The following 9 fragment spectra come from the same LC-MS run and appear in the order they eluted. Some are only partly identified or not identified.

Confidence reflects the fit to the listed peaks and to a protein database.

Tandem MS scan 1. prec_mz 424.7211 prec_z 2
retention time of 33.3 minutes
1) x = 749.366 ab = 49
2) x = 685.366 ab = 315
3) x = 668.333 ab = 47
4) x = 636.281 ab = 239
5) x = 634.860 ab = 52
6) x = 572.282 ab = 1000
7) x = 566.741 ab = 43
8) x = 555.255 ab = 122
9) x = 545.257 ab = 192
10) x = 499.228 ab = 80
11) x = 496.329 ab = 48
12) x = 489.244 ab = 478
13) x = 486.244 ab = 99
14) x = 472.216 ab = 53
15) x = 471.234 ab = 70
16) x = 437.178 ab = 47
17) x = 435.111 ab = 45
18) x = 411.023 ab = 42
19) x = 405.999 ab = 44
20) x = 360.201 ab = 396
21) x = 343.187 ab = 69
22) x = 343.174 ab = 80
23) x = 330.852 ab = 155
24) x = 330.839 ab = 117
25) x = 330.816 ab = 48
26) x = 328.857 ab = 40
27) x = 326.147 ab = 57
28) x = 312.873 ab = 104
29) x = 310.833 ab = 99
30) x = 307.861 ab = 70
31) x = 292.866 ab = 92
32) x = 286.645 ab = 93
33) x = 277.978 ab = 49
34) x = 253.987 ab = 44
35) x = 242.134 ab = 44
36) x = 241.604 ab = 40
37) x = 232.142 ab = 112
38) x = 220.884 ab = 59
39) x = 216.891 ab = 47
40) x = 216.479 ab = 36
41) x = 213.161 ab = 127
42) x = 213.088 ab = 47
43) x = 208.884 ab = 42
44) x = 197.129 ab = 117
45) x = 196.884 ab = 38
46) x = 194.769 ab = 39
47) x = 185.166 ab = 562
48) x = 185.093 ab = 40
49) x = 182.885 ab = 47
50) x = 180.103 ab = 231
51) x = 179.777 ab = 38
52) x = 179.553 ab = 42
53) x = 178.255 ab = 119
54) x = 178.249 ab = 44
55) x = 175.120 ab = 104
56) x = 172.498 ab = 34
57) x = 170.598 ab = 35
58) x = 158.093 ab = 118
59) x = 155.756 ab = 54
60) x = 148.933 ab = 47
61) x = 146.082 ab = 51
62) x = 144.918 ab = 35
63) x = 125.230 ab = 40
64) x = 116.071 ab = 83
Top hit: VLM[+15.9949]EQGR, almost certain
Calculated monoisotopic mass: 847.4222 Da
Mass error: +6.4 ppm
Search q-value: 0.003
What each peak is: y1-NH3 (158.093) | y1 (175.120) | a2 (185.166) | b2 (213.161) | y2 (232.142) | y3-NH3 (343.174) | b3 (360.201) | b4-H2O (471.234) | y4-NH3 (472.216) | b4 (489.244) | y5-CH4SO (572.282) | y5 (636.281) | y6-CH4SO (685.366) | y6 (749.366)

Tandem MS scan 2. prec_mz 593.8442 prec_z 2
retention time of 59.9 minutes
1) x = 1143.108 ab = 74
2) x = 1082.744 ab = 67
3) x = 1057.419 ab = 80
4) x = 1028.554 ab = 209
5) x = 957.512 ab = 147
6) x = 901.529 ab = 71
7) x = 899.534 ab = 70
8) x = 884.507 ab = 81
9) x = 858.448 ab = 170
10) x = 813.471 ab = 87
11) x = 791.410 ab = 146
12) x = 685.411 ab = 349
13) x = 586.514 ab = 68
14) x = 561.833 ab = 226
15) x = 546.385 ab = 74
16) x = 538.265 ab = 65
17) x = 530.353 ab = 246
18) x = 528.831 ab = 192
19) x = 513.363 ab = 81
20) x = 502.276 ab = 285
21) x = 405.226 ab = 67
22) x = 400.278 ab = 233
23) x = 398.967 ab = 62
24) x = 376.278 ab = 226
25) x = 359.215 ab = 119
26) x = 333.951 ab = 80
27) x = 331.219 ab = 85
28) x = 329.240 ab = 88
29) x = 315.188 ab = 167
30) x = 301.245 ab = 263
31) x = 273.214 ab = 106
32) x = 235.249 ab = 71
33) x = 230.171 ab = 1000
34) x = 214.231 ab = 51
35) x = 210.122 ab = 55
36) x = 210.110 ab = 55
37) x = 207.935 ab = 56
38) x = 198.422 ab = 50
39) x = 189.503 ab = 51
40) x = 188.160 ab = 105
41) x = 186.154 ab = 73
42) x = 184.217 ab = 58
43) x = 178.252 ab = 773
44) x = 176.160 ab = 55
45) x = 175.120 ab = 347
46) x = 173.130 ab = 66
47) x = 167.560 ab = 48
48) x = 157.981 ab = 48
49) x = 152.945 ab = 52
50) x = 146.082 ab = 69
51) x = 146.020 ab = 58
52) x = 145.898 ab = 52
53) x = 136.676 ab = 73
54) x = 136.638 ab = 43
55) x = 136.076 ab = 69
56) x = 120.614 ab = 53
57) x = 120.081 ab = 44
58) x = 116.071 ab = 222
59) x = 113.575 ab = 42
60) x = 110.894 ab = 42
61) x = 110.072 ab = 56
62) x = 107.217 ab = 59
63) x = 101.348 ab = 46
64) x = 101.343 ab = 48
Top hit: [+229.1629]-VALGDQAQR, almost certain
Calculated monoisotopic mass: 1185.6669 Da
Mass error: +5.9 ppm
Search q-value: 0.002
Peptide ends: one end was not made by the enzyme
What each peak is: y1 (175.120) | cleaved tag (230.171) | a1 (301.245) | b1 (329.240) | b2 (400.278) | y4 (502.276) | b3 (513.363) | b5 (685.411) | b6 (813.471) | y8 (858.448) | b7 (884.507)

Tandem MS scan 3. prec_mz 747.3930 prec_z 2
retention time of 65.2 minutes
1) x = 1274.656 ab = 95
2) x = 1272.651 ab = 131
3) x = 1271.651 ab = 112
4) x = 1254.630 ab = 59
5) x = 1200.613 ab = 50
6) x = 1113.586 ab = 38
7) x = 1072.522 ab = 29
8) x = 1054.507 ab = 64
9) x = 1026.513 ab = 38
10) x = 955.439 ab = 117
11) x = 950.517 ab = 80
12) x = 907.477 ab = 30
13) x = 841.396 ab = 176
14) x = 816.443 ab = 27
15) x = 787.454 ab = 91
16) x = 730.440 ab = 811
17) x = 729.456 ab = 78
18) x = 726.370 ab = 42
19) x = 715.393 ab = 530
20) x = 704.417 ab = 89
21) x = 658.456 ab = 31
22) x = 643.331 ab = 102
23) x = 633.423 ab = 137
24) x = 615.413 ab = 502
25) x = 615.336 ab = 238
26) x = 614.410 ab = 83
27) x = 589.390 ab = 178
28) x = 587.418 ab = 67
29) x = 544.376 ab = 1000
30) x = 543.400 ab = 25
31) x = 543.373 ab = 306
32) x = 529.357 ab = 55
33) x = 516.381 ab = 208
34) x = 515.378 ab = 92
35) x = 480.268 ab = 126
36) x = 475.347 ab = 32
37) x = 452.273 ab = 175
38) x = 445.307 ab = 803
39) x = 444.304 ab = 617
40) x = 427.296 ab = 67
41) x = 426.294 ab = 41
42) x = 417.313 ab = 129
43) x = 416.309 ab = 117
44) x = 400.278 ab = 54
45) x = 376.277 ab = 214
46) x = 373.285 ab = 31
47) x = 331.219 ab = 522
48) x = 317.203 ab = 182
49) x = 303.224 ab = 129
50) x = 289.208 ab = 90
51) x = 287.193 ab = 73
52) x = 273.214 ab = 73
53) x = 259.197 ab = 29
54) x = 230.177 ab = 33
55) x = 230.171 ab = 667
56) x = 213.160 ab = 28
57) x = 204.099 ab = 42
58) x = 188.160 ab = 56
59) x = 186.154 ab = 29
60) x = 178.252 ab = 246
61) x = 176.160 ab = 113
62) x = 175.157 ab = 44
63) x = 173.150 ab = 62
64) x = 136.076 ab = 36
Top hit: [+229.1629]-SYYM[+15.9949]DNVK[+229.1629], highly likely
Calculated monoisotopic mass: 1492.7638 Da
Mass error: +5.1 ppm
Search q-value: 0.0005
Peptide ends: one end was not made by the enzyme
What each peak is: Imm-Y (136.076) | cleaved tag (230.171) | a1 (289.208) | b1 (317.203) | y1 (376.277) | a2 (452.273) | y2 (475.347) | b2 (480.268) | y3 (589.390) | a3 (615.336) | b3 (643.331) | y4 (704.417) | prec-CH4SO++ (715.393) | b4-CH4SO (726.370) | y5-CH4SO (787.454) | b5-CH4SO (841.396) | y6-CH4SO (950.517) | b6-CH4SO (955.439) | b7-CH4SO (1054.507) | y7-CH4SO (1113.586)

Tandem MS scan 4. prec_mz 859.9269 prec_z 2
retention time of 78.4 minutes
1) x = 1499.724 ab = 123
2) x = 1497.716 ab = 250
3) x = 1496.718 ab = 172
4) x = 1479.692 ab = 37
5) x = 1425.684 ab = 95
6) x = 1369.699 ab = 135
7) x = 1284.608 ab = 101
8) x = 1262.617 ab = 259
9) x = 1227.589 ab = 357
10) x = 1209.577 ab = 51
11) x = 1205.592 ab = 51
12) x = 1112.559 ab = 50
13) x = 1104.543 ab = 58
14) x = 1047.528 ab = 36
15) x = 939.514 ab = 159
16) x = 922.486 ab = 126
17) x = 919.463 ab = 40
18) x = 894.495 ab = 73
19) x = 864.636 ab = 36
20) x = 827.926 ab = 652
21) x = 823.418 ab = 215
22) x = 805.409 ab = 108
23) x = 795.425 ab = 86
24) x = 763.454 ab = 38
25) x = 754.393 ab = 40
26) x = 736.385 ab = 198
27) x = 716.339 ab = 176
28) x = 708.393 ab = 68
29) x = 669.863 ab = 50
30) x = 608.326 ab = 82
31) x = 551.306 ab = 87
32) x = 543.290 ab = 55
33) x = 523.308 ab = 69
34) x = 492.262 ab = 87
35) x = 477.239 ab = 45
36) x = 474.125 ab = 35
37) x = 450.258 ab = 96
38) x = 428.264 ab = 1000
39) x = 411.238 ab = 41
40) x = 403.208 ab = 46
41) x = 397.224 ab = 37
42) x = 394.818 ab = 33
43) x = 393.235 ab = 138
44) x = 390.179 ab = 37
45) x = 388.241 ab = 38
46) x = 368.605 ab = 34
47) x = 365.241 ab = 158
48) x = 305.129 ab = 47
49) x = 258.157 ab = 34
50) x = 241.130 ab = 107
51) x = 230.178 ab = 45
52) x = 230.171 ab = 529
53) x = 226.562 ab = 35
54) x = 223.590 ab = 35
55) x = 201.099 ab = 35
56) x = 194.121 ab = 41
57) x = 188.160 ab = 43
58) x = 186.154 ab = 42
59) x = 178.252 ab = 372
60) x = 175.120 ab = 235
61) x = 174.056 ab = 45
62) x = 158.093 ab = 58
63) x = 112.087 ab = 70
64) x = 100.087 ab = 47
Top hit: [+229.1629]-YGTGQSVW[+3.9949]DGIM[+15.9949]R, highly likely
Calculated monoisotopic mass: 1717.8297 Da
Mass error: +5.6 ppm
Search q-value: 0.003
What each peak is: Imm-R-NH3 (112.087) | y1-NH3 (158.093) | y1 (175.120) | cleaved tag (230.171) | y2-CH4SO (258.157) | y2-NH3 (305.129) | a1 (365.241) | y6-H2O++ (390.179) | b1 (393.235) | y4-CH4SO (428.264) | b2 (450.258) | y4 (492.262) | a3 (523.308) | y5-CH4SO (543.290) | b3 (551.306) | b4 (608.326) | a5 (708.393) | b5 (736.385) | a6 (795.425) | b6-H2O (805.409) | b6 (823.418) | prec-CH4SO++ (827.926) | a7 (894.495) | y8-CH4SO (919.463) | b7 (922.486) | y9-CH4SO (1047.528) | y10-CH4SO (1104.543) | b8 (1112.559) | y11-CH4SO (1205.592) | b9-H2O (1209.577) | b9 (1227.589) | y12-CH4SO (1262.617) | b10 (1284.608)

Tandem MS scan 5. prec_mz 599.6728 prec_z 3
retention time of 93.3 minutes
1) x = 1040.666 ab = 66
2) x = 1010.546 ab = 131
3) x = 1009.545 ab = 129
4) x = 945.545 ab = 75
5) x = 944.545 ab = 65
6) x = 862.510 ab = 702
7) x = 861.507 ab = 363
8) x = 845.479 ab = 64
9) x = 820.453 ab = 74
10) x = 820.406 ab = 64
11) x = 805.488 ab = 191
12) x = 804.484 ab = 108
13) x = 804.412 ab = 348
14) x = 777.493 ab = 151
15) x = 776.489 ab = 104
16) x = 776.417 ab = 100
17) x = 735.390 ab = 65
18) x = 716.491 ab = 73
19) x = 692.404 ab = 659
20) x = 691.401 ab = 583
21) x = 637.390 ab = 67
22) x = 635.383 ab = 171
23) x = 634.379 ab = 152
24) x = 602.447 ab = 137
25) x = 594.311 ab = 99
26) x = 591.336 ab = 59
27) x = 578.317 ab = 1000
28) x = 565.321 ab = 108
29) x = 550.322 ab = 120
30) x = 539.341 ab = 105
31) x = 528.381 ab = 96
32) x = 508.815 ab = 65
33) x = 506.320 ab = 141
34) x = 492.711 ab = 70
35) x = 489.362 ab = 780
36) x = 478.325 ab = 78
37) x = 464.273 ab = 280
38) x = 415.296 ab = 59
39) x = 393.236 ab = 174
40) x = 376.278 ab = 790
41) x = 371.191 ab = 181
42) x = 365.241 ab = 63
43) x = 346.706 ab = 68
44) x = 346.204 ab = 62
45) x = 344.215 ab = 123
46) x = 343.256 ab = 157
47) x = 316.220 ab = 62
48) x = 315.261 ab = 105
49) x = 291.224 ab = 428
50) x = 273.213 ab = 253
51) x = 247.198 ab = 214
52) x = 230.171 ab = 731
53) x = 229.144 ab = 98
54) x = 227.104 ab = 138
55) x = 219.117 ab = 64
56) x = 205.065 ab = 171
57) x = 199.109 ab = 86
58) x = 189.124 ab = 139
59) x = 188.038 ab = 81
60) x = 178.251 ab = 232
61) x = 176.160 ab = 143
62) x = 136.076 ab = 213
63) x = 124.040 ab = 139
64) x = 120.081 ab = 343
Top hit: [+229.1629]-YANP[+15.9949]EFNNLIK[+229.1629], more likely than not
What each peak is: Imm-F (120.081) | Imm-Y (136.076) | cleaved tag (230.171) | a1 (365.241) | y1 (376.278) | b1 (393.236) | b2 (464.273) | y2 (489.362) | a3 (550.322) | b3 (578.317) | y3 (602.447) | y4 (716.491) | b5 (820.406)

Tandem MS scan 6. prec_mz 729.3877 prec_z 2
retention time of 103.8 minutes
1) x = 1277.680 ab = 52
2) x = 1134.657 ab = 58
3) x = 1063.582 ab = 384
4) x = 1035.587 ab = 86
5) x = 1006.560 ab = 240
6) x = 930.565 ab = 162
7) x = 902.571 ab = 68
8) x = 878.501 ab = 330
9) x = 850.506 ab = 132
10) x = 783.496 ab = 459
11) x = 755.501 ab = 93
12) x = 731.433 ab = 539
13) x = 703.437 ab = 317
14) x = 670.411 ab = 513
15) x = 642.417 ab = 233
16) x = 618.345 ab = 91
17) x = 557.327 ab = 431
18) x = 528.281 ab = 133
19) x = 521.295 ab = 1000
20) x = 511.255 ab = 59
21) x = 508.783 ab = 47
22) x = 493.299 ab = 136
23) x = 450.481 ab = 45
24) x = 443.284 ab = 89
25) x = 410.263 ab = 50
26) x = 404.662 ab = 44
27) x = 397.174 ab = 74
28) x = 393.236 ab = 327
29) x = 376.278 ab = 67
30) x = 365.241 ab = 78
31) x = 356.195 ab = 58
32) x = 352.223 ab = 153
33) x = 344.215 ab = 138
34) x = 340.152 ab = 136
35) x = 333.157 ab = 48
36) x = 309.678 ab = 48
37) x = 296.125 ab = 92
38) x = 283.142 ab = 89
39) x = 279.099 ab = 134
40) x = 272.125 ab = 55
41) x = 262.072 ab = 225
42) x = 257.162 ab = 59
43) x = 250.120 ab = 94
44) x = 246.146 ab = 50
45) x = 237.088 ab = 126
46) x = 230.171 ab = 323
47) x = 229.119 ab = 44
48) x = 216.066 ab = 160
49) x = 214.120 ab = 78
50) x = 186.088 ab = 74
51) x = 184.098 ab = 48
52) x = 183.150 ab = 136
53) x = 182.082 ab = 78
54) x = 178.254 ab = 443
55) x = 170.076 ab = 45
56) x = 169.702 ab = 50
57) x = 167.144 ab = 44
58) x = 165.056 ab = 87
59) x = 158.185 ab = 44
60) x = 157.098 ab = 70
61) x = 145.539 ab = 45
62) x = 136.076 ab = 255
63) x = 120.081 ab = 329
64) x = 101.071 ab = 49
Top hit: [+229.1629]-YQPIFAGGVNY, almost certain
Calculated monoisotopic mass: 1456.7554 Da
Mass error: +3.8 ppm
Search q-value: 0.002
Peptide ends: one end was not made by the enzyme
What each peak is: Imm-Q (101.071) | Imm-F (120.081) | Imm-Y (136.076) | y1 (182.082) | int AGG (186.088) | int GGV (214.120) | cleaved tag (230.171) | y2-NH3 (279.099) | y2 (296.125) | int FAGG (333.157) | a1 (365.241) | b1 (393.236) | a2 (493.299) | b2 (521.295) | b3 (618.345) | a4 (703.437) | b4 (731.433) | a5 (850.506) | b5 (878.501) | b7 (1006.560) | a8 (1035.587) | b8 (1063.582)

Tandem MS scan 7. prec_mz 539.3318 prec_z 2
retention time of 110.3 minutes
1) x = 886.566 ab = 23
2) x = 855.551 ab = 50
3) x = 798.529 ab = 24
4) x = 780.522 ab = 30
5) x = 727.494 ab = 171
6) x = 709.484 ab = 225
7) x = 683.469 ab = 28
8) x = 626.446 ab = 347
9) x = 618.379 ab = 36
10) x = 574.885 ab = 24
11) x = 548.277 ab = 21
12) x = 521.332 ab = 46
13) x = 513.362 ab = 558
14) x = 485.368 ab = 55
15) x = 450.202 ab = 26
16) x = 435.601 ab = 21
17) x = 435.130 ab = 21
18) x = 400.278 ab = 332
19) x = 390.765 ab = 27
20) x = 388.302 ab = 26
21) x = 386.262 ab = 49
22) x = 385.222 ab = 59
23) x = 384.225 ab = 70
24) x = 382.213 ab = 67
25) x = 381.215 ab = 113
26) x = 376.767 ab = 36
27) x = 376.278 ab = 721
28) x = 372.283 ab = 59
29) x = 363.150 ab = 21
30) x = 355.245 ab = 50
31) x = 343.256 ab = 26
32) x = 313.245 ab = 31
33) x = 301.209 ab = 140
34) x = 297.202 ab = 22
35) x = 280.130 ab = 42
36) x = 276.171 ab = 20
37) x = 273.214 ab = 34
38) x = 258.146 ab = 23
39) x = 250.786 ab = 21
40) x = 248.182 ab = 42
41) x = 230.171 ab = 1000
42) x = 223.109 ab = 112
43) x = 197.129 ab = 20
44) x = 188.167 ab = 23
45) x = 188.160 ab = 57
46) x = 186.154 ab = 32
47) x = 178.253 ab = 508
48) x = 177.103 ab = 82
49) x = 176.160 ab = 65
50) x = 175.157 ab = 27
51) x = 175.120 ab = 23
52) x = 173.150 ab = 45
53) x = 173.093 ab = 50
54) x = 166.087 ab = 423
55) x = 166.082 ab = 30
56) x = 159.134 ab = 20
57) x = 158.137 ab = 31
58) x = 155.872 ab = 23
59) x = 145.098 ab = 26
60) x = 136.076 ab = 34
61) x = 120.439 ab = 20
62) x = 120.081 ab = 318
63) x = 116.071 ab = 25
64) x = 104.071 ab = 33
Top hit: [+229.1629]-AVILTAGGF, almost certain
Calculated monoisotopic mass: 1076.6433 Da
Mass error: +5.3 ppm
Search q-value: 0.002
Peptide ends: one end was not made by the enzyme
What each peak is: Imm-F (120.081) | int TA-CO (145.098) | y1 (166.087) | int TA (173.093) | y2 (223.109) | cleaved tag (230.171) | a1 (273.214) | y3 (280.130) | b1 (301.209) | a2 (372.283) | b2 (400.278) | a3 (485.368) | b3 (513.362) | b4 (626.446) | b5-H2O (709.484) | b5 (727.494) | b6-H2O (780.522) | b6 (798.529) | b7 (855.551)

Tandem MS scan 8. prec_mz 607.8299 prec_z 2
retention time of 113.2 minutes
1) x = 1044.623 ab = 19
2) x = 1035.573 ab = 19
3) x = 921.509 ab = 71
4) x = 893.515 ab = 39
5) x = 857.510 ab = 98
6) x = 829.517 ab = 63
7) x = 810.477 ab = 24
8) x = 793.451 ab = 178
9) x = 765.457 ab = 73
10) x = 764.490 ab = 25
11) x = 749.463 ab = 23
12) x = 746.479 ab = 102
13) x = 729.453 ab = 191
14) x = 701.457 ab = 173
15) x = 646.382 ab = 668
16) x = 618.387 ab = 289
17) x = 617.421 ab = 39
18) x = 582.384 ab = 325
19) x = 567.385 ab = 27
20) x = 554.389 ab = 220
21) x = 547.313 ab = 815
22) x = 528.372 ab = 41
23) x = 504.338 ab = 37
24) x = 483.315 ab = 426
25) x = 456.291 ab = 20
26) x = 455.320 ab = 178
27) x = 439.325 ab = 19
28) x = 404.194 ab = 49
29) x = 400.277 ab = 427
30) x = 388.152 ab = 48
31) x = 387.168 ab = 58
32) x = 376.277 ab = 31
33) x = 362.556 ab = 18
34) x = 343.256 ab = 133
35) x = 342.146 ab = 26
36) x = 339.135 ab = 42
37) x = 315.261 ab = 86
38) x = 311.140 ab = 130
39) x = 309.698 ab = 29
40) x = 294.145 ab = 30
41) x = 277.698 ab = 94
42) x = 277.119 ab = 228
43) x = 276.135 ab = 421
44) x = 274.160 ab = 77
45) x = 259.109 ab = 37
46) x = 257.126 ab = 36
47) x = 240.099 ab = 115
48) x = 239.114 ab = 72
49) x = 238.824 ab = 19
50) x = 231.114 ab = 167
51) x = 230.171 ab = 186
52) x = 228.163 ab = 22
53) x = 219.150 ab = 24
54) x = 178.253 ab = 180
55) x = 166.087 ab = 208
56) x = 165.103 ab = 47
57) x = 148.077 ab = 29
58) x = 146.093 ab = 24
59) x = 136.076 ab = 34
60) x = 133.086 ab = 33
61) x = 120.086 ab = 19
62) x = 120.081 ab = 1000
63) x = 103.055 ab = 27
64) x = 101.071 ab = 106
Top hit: [+229.1629]-LGM[+15.9949]VFQQF, almost certain
Calculated monoisotopic mass: 1213.6368 Da
Mass error: +6.9 ppm
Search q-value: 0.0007
Peptide ends: one end was not made by the enzyme
What each peak is: Imm-Q (101.071) | Imm-F (120.081) | y1-H2O (148.077) | y1 (166.087) | cleaved tag (230.171) | int QQ (257.126) | y2-H2O (276.135) | y2-NH3 (277.119) | y2 (294.145) | a1 (315.261) | b1 (343.256) | b2 (400.277) | y3-H2O (404.194) | b3-CH4SO (483.315) | b3 (547.313) | b4-CH4SO (582.384) | a4 (618.387) | b4 (646.382) | b5-CH4SO (729.453) | a5 (765.457) | b5 (793.451) | b6-CH4SO (857.510) | a6 (893.515) | b6 (921.509)

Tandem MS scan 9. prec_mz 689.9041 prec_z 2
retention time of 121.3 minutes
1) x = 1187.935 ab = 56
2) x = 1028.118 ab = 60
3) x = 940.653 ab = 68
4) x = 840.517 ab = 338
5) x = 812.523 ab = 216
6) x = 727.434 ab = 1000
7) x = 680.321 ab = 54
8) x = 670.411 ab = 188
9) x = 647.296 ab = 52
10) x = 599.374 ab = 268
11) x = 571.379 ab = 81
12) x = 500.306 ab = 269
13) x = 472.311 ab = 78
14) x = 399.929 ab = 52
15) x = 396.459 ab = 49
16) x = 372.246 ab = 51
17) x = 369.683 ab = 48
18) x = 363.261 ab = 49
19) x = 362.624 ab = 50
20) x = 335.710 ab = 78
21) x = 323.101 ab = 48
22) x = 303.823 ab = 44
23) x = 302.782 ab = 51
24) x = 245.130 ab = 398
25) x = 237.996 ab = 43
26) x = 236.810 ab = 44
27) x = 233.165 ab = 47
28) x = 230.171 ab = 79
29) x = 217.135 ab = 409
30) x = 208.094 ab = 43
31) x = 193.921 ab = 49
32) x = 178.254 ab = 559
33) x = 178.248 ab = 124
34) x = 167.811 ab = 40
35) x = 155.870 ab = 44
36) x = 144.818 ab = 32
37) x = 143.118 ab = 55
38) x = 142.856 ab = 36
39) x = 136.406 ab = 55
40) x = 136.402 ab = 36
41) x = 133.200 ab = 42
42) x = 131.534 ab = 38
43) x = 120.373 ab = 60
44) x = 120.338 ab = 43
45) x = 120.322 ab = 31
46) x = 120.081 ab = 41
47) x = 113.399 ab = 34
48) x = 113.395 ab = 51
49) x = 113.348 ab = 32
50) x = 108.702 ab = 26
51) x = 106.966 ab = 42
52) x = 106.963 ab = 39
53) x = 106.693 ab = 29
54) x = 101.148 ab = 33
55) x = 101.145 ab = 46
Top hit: [+229.1629]-AAQVAGIPFIY, almost certain
Calculated monoisotopic mass: 1377.7859 Da
Mass error: +5.6 ppm
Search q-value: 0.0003
Peptide ends: one end was not made by the enzyme
What each peak is: Imm-F (120.081) | cleaved tag (230.171) | b2 (372.246) | a3 (472.311) | b3 (500.306) | a4 (571.379) | b4 (599.374) | b5 (670.411) | b6 (727.434) | a7 (812.523) | b7 (840.517)

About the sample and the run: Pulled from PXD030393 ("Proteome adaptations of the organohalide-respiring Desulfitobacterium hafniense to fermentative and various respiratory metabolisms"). Sample from Desulfitobacterium hafniense DCB-2. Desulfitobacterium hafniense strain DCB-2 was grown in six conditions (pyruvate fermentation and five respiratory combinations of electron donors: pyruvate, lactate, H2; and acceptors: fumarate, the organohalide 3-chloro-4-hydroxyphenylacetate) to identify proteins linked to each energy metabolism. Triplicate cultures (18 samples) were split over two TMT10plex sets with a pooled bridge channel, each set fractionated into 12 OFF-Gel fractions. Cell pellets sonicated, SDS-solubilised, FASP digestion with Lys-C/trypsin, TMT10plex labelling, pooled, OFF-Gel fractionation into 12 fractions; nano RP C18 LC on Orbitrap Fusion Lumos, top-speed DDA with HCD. Sample conditions: strain: DCB-2; material: cells; extract: OFF-Gel peptide fraction; fraction: 06. The sample was digested using trypsin. Fragmentation by HCD; spectra measured on Orbitrap Fusion Lumos.